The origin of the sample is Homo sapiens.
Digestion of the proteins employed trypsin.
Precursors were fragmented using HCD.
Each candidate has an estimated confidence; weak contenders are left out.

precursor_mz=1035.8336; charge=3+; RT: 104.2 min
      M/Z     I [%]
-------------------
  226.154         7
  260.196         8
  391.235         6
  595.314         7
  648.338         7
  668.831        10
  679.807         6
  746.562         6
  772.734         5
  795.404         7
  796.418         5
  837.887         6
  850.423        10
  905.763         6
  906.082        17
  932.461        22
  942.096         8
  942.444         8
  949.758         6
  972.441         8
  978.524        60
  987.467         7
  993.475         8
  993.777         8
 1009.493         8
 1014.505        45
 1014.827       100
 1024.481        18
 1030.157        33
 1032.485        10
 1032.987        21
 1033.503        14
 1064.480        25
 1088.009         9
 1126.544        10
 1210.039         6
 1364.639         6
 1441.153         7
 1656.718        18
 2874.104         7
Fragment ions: {"y2": 260.20, "y3": 391.24, "y5": 648.34, "y6": 795.40, "y7": 932.46, "y9": 1126.54, "y18++": 1064.48, "b2": 226.15, "b10": 978.52, "b12++": 595.31, "b13++": 668.83, "y18-CH4SO++": 1032.49, "prec-NH3+++": 1030.16, "y18-CH4SO++ isotope": 1032.99}
Peptide candidates:
- KPGPPVLSSDPNM[+15.9949]LSNEEAGHHFEQMLK: probable
Mods: oxidation on M13 | Calculated monoisotopic mass: 3104.4696 Da | Explained intensity: 40% | Backbone bonds with an ion: 10 of 27 | Taxon: Homo sapiens | Stretches of unproven order: K1-P2, G3-D10, P11-N12, L14-A19, G20-H21, E24-Q25, L27-K28